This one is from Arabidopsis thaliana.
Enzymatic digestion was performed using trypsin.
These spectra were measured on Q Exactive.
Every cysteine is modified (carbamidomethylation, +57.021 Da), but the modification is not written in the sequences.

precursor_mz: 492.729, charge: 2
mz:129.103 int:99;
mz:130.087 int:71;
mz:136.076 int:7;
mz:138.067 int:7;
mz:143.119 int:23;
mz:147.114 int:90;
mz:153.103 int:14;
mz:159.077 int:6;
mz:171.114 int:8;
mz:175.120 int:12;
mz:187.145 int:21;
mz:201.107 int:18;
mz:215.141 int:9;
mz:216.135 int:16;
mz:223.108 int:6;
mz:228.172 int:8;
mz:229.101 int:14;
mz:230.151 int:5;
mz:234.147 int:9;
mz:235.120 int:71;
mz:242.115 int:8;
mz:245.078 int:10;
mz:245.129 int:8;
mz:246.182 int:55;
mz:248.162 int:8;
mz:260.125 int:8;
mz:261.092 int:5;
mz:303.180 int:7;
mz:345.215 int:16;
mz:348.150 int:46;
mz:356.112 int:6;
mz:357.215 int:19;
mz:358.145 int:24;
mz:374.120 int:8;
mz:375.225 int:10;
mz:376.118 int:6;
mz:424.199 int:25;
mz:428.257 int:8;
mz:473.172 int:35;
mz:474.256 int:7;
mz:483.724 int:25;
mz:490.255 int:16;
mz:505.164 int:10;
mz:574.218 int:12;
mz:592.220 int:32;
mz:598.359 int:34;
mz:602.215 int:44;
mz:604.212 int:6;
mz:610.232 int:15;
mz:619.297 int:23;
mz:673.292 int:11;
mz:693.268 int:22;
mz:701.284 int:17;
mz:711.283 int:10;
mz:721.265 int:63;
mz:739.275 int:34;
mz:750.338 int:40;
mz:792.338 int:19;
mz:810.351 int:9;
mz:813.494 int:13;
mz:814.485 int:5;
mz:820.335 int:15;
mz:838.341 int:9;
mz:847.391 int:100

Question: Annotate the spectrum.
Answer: y1 (147.114) | y2 (246.182) | y3 (375.225) | y4 (490.255) | y5 (619.297) | y6 (750.338) | y7 (847.391) | y7^2+ (424.199) | b2 (235.120) | b5 (610.232) | b6 (739.275) | b7 (838.341) | y1-H2O (129.103) | y1-NH3 (130.087) | y2-H2O (228.172) | y3-H2O (357.215) | b3-H2O (348.150) | b5-H2O (592.220) | b6-H2O (721.265) | b7-H2O (820.335) | a6 (711.283) | a7 (810.351) | precursor-H2O^2+ (483.724) | int PM-CO (201.107) | int PM (229.101) | int ED (245.078) | int ME (261.092) | int EDE-H2O (356.112) | int PME (358.145) | int EDE (374.120) | int MED (376.118) | int PMED (473.172) | int MEDE (505.164) | int PMEDE (602.215) | int PMEDEV (701.284)

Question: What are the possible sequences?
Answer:
- HPMEDEVK	secure

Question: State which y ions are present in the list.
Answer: y1, y2, y3, y4, y5, y6 and y7.

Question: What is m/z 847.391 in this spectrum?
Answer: The identity of the m/z 847.391 peak is y7: the last 7 residues (PMEDEVK), charge 1+.